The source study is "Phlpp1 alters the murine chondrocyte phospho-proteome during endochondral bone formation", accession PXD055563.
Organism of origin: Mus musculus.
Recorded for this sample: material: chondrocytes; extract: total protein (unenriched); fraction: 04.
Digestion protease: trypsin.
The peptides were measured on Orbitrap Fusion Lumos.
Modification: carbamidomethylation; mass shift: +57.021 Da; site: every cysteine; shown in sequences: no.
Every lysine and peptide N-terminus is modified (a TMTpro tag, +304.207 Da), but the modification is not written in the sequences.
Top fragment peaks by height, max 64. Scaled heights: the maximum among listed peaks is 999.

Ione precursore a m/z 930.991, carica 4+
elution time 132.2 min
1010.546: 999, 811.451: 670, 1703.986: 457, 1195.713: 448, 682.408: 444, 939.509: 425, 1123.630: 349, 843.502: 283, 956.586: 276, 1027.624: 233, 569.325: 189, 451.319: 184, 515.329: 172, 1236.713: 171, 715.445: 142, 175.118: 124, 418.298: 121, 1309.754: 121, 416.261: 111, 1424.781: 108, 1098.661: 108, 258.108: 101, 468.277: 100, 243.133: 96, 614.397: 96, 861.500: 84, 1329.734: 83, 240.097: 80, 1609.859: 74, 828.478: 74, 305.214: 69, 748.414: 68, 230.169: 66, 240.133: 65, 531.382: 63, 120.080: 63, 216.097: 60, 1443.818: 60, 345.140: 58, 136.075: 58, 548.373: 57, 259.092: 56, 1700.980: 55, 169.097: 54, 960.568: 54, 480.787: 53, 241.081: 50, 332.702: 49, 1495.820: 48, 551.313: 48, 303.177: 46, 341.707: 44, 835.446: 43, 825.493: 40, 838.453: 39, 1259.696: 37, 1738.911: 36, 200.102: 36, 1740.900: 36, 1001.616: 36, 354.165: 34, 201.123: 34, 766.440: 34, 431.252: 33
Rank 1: YTLEQALLSASQEIEMNADNPAAIQTVVLQR
ID confidence: 0.99
Calculated monoisotopic mass: 3719.9365 Da | Share of listed intensity explained: 78% | Bonds covered: 25 of 30 | Organism: Mus musculus | Neutral mass: 3719.935 Da
Ion assignments: 175.118 -> y1, 303.177 -> y2, 416.261 -> y3, 515.329 -> y4, 614.397 -> y5, 715.445 -> y6, 843.502 -> y7, 956.586 -> y8, 1027.624 -> y9, 1098.661 -> y10, 1195.713 -> y11, 1309.754 -> y12, 1424.781 -> y13, 1495.820 -> y14, 748.414 -> y14++, 1740.900 -> y16, 468.277 -> b1, 569.325 -> b2, 682.408 -> b3, 811.451 -> b4, 939.509 -> b5, 1010.546 -> b6, 1123.630 -> b7, 1236.713 -> b8, 1609.859 -> b12, 1738.911 -> b13, 825.493 -> y7-H2O, 551.313 -> b2-H2O, 169.097 -> internal PA, 200.102 -> internal QA, 201.123 -> internal LS, 216.097 -> internal SQ, 240.097 -> internal EQ-H2O, 240.133 -> internal PAA, 243.133 -> internal LE, 258.108 -> internal EQ, 345.140 -> internal SQE, 136.075 -> imm. Y, 305.214 -> intact tag